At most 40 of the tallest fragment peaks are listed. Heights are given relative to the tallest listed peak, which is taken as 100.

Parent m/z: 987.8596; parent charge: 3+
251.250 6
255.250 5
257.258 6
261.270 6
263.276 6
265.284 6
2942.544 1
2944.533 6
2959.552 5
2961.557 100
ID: (+304.21)-QIFRPDNFVFGQSGAGNNWAK(+304.21) (tentative, 60%)
Fragment matches:
parent+ 2961.557

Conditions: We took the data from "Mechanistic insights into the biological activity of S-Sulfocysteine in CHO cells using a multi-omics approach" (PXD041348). Sample from Cricetulus griseus. Proteins were digested with trypsin. Acquired on timsTOF Pro.